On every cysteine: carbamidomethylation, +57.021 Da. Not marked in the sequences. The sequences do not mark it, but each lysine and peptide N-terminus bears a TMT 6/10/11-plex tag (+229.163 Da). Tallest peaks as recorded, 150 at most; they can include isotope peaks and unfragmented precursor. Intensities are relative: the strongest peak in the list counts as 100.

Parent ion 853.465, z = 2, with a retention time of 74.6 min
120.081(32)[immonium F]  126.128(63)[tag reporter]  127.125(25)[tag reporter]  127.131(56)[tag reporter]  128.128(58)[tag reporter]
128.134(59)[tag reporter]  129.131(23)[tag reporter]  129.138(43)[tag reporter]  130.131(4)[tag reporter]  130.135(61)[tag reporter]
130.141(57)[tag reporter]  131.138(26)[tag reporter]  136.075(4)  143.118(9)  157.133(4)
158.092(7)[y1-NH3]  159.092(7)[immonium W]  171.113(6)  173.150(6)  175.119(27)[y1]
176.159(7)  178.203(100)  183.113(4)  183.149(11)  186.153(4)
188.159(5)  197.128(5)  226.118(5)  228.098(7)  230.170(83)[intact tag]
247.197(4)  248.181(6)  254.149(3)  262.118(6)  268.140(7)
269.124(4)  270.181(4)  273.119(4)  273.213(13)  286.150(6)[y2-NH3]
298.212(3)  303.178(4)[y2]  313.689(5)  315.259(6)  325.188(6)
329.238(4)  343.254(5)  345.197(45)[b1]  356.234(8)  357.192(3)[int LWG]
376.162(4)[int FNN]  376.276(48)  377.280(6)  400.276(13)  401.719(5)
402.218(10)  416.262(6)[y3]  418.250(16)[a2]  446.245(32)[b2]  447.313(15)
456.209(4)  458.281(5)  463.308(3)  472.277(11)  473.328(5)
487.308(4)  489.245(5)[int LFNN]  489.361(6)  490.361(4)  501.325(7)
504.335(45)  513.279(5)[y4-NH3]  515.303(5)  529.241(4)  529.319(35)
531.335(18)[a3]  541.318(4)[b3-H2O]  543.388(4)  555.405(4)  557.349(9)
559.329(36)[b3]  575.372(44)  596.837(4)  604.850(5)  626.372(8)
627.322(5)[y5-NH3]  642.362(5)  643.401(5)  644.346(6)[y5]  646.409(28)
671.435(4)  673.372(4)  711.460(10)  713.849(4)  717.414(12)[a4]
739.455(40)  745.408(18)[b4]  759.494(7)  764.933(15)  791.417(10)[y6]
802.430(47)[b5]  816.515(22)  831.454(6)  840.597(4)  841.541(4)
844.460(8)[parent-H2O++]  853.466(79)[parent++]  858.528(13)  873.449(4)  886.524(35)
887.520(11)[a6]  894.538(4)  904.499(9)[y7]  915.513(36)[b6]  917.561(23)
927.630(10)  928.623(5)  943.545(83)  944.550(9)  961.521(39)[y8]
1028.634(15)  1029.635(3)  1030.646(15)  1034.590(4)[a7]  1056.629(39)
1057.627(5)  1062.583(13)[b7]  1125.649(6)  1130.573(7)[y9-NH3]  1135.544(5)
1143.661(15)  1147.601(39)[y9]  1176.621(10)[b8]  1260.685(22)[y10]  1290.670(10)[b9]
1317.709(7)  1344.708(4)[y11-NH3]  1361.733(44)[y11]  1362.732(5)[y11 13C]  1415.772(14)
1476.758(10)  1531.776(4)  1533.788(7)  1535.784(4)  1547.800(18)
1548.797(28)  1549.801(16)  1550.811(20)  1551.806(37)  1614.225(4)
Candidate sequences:
1. DTLWGLFNNLQR (99%)
Explained intensity: 51% | Cleavages seen: 11 of 11 | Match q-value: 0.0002 | Protein's organism: Mus musculus | Measured neutral mass: 1704.915 Da

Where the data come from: The sample was taken from Mus musculus. Sample details: run type: fraction series; material: liver; genotype: Hlcs floxed; time: 24 h fasted; tmt mix: eGFP-injected control and iCre-injected Hlcs liver knockout; fraction: 12. The digest was prepared with trypsin. Setup: Orbitrap Fusion Lumos, HCD.